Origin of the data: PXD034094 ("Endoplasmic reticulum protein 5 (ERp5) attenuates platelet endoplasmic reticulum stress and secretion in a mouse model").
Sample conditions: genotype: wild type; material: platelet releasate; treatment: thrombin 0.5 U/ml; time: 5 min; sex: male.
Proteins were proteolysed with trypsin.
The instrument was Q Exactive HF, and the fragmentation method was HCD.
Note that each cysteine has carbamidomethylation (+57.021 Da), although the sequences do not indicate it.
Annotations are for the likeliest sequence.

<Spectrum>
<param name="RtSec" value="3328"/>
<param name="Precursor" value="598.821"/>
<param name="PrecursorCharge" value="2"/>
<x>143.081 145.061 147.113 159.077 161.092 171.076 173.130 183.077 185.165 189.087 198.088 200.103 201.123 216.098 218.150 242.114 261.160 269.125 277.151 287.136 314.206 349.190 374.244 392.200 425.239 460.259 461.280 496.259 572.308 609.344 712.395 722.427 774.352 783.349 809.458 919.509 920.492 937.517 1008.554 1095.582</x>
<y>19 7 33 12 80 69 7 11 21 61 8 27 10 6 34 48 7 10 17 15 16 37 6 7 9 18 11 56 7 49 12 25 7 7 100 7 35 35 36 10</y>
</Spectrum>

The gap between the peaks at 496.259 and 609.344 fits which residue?
The spacing of 113.085 matches leucine or isoleucine (L/I), whose residue mass is 113.084.

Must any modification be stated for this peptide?
No, none.

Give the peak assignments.
y(1) = 147.113; y(2) = 218.150; y(3) = 349.190; y(4) = 496.259; y(5) = 609.344; y(6) = 722.427; y(7) = 809.458; y(8) = 937.517; y(9) = 1008.554; y(10) = 1095.582; b(2) = 189.087; y(2)-NH3 = 201.123; y(8)-H2O = 919.509; y(8)-NH3 = 920.492; y(8)-H2O++ = 460.259; b(2)-H2O = 171.076; b(3)-H2O = 242.114; a(2) = 161.092; SA internal = 159.077; QS-H2O internal = 198.088; AQ internal = 200.103; QS internal = 216.098; LF internal = 261.160; SAQ-H2O internal = 269.125; SAQ internal = 287.136; SIL internal = 314.206; ILF internal = 374.244; LFM internal = 392.200

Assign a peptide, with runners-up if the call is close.
#1 TSAQSILFMAK: almost certain, 99%

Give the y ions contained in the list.
y1, y2, y3, y4, y5, y6, y7, y8, y9 and y10.

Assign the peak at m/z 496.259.
The identity of the m/z 496.259 peak is y(4): the last 4 residues (FMAK), charge 1+.